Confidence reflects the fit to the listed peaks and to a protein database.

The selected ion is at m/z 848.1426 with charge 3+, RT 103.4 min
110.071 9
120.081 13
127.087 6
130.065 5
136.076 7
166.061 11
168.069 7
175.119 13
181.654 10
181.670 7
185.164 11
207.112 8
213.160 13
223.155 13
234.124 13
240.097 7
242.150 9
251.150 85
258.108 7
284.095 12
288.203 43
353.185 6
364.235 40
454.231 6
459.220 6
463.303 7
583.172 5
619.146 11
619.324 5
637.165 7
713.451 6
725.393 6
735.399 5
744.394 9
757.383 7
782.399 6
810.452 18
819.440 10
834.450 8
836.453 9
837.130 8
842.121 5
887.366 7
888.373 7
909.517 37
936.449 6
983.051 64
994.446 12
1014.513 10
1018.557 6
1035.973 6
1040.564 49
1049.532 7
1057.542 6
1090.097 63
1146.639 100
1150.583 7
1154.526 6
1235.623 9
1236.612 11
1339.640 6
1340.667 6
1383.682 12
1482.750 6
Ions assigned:
* 110.071 = imm(H)
* 120.081 = imm(F)
* 175.119 = y1
* 185.164 = internal LV-28
* 213.160 = internal LV
* 223.155 = a2
* 240.097 = internal QE-18
* 251.150 = b2
* 258.108 = internal QE
* 288.203 = y2
* 364.235 = b3
* 463.303 = b4
* 725.393 = b6
* 757.383 = y6
* 810.452 = y21^3+
* 909.517 = y16^2+
* 983.051 = y17^2+
* 1040.564 = y18^2+
* 1090.097 = y19^2+
* 1146.639 = y20^2+
ID: LHLVDFPVTLGIRPNIPQEDLR
Confidence in the match: probable
Other contenders: none close
Chemical formula: C116H188N32O32
Error: -0.3 ppm
Matched intensity: 64%
Cleavages seen: 9 of 21
Protein: ESX-1 secretion-associated protein EspG1 (espG1, P96210)
Location: 33-54
Taxon: Mycobacterium tuberculosis

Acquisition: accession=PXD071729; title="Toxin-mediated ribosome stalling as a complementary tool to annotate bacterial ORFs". Biological source: Mycobacterium tuberculosis H37Rv. The proteins underwent trypsin digestion. Spectra from Orbitrap Eclipse.